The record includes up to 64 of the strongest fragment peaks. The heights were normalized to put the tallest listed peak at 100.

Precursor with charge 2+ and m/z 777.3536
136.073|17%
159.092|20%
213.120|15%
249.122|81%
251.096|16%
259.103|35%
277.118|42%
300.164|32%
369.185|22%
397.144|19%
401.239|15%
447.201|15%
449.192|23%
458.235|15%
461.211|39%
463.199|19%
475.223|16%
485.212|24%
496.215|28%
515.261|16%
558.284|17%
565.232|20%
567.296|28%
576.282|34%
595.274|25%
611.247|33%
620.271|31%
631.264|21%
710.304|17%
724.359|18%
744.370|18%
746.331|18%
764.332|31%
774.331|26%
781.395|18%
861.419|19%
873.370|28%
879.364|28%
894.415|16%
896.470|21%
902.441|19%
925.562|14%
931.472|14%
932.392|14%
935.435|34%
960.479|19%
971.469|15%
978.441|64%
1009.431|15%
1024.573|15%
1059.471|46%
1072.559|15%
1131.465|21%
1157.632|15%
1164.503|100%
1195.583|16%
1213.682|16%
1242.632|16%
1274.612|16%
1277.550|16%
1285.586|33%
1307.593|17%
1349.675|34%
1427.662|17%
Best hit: EFIWVDGSHVDYS - confident, 99%
PTMs: none
Chemical formula: C72H96N16O23
Error: +5.9 ppm
Intensity explained: 34%
Backbone bonds with an ion: 7 of 12
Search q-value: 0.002
Protein match: Low affinity immunoglobulin epsilon Fc receptor (FCER2, P06734)
Taxon: Homo sapiens
Measured neutral mass: 1552.693 Da
Peak identities:
* 136.073 = Y immonium
* 159.092 = W immonium
* 249.122 = a2
* 259.103 = b2-18
* 277.118 = b2
* 558.284 = b4-18
* 576.282 = b4
* 620.271 = y5
* 764.332 = y7
* 879.364 = y8
* 978.441 = y9
* 1164.503 = y10
* 1285.586 = b11

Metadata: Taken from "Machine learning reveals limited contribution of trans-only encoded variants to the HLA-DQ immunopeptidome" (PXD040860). Source organism: Homo sapiens. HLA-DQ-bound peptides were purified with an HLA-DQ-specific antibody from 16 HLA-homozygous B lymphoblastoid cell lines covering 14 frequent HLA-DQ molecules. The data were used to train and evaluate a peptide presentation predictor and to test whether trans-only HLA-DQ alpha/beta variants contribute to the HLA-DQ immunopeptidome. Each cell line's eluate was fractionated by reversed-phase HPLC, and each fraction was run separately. Conditions of this sample: run type: fraction series; strain: IHW09043; material: HLA-homozygous B lymphoblastoid cells; medium: RPMI with 15% fetal bovine serum and sodium pyruvate; extract: HLA-DQ-bound peptides (SPVL3 antibody affinity eluate); fraction: RP-HPLC fraction 22. No enzymatic digestion preceded the measurement of these peptides. Spectrometer: TripleTOF 5600.